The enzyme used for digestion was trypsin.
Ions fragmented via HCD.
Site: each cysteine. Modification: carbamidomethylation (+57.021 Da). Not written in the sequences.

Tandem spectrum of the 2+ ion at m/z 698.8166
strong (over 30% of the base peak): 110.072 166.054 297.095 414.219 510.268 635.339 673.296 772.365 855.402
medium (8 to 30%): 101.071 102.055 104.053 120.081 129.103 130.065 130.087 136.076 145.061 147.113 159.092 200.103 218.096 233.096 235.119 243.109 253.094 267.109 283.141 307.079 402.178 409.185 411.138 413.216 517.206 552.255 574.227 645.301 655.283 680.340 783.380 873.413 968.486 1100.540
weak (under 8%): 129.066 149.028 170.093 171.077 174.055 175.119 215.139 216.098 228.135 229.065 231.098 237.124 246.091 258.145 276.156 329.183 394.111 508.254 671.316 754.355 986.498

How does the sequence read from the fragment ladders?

A neutral mass of 1395.619 Da follows from the precursor at m/z 698.8166 with charge 2+.

Starting from water plus a proton (19.018), the y series reads from the C-terminus:
y1 166.054: +147.036 = M(+15.99)
y2 297.095: +131.041 = M
y3 411.138: +114.043 = N
Last y ion to MH+: 985.49 = unidentified residues

The b-ion series, read from the N-terminus, with a start of 1.007 (one proton):
b? 402.178: +401.171 = unidentified residues
b? 517.206: +115.028 = D
b? 574.227: +57.021 = G
b? 673.296: +99.069 = V
b? 772.365: +99.069 = V
b? 873.413: +101.048 = T
b? 986.498: +113.085 = L/I
b? 1100.540: +114.042 = N
Beyond the last b ion, up to the whole peptide (MH+, less water): 278.08 = possibly D + Y, or M + M(+15.99)

Reading, N- to C-terminus: (401.171 Da)DGVVTLNMM[Oxidation] (unresolved stretches are given as masses). Any L could be I.

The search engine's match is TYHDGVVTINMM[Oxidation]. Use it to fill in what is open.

401.171: TYH, 401.170 by calculation
Whole peptide: calculated 1395.616 Da, measured 1395.619.

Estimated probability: 0.98
Peak identities: 166.054 -> y1, 297.095 -> y2, 673.296 -> b6, 855.402 -> b8-H2O, 772.365 -> b7, 110.072 -> imm. H, 873.413 -> b8, 104.053 -> imm. M, 645.301 -> a6, 1100.540 -> b10, 574.227 -> b5, 968.486 -> b9-H2O, 402.178 -> b3, 411.138 -> y3, 517.206 -> b4, 102.055 -> y1-CH4SO, 655.283 -> b6-H2O, 218.096 -> int NM-CO, 233.096 -> y2-CH4SO, 253.094 -> int HD, 136.076 -> imm. Y, 409.185 -> int HDGV, 246.091 -> int NM, 394.111 -> y3-NH3, 237.124 -> a2, 215.139 -> int TI, 754.355 -> b7-H2O, 228.135 -> int IN, 986.498 -> b9, 329.183 -> int TIN